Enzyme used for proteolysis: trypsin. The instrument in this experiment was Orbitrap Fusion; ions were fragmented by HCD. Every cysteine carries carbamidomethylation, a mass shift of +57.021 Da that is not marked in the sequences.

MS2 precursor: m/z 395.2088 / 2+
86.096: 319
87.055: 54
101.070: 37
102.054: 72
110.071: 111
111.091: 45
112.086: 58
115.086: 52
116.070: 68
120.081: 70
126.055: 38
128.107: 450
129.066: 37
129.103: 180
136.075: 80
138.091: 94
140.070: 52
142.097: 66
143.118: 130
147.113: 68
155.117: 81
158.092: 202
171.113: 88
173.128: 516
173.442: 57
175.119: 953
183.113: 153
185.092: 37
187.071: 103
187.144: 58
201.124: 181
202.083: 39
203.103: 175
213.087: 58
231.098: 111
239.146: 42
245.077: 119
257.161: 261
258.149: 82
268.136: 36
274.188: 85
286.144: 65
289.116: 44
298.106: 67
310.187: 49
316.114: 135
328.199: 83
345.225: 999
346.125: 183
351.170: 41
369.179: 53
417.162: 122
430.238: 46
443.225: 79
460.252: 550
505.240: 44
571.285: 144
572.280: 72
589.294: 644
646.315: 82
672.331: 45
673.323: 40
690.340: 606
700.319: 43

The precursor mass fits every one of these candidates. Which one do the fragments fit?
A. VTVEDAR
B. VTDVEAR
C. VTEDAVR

(C)
Compare the matched b and y ions: 4 for A, 4 for B and 7 for C.

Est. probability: 0.99
Ion assignments: 175.119 -> y1 | 274.188 -> y2 | 345.225 -> y3 | 460.252 -> y4 | 589.294 -> y5 | 690.340 -> y6 | 201.124 -> b2 | 158.092 -> y1-NH3 | 257.161 -> y2-NH3 | 328.199 -> y3-NH3 | 443.225 -> y4-NH3 | 571.285 -> y5-H2O | 286.144 -> y5-H2O(2+) | 672.331 -> y6-H2O | 673.323 -> y6-NH3 | 183.113 -> b2-H2O | 173.128 -> a2 | 143.118 -> AV-CO internal | 171.113 -> AV internal | 187.071 -> DA internal | 203.103 -> TE-CO internal | 213.087 -> TE-H2O internal | 231.098 -> TE internal | 245.077 -> ED internal | 298.106 -> EDA-H2O internal | 316.114 -> EDA internal | 346.125 -> TED internal | 417.162 -> TEDA internal | 102.054 -> immonium E | 112.086 -> immonium R-NH3